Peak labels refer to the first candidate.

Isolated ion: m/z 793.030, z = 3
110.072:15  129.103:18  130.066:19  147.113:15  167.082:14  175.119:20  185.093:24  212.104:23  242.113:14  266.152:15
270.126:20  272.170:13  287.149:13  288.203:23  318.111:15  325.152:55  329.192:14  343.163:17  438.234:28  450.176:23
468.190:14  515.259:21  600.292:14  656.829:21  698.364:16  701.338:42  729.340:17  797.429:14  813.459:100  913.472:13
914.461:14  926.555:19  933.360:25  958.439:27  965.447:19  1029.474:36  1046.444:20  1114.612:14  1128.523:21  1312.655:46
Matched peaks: y1 +K = 147.113; y5 = 600.292; y6 +E = 729.340; y8 +TQ = 958.439; y9 +A = 1029.474; y12 +PSV = 1312.655; y12^2 = 656.829; y1-H2O = 129.103; b8-H2O = 933.360; b9-H2O = 1046.444; a2 = 287.149; int. MEG = 318.111; imm H = 110.072
Hits:
* QWTSMMEGLPSVATQEANMHK isolated at M+1 (probable)
Modifications: none
Formula: C100H158N28O33S3
Monoisotopic mass: 2375.0708 Da
Matched intensity: 31%
Bond coverage: 6 of 20
Protein match: Trinucleotide repeat-containing gene 6B protein (TNRC6B, Q9UPQ9)
Protein positions: 1398-1418
Residues whose order the peaks leave open: Q1-L9, P10-V12, T14-Q15, A17-H20

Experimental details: The sample under study is from Homo sapiens. The proteins underwent trypsin digestion. Fragmentation type: HCD.